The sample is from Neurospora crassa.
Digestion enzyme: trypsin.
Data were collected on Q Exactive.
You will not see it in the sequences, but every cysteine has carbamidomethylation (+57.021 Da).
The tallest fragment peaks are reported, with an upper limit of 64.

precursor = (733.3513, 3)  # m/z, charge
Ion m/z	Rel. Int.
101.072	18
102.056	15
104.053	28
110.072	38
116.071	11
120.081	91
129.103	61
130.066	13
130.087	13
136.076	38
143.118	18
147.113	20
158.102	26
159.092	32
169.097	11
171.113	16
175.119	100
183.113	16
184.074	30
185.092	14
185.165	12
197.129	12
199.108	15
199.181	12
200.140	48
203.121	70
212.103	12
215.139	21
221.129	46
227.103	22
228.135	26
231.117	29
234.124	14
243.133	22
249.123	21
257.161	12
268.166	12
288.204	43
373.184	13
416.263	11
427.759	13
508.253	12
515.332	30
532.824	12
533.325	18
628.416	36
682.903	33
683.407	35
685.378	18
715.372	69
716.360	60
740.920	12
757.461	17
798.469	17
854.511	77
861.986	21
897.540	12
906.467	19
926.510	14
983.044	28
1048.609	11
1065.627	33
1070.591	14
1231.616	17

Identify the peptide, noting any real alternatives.
TFMDYLGNGETDPEIVQLR [very high]

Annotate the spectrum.
101.072: imm Q; 102.056: imm E; 104.053: imm M; 120.081: imm F; 136.076: imm Y; 175.119: y1+; 221.129: a2+; 231.117: b2-H2O+; 249.123: b2+; 288.204: y2+; 416.263: y3+; 427.759: y7++; 515.332: y4+; 628.416: y5+; 757.461: y6+; 854.511: y7+; 1070.591: y9+

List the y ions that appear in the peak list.
y1, y2, y3, y4, y5, y6, y7 and y9.

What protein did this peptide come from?
Putative serine hydroxymethyltransferase, mitochondrial (cbs-2, Q7S5N8), residues 510 to 528.

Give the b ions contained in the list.
b2.

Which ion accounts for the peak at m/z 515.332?
The signal at m/z 515.332 corresponds to y4+, namely the last 4 residues (VQLR), charge 1+.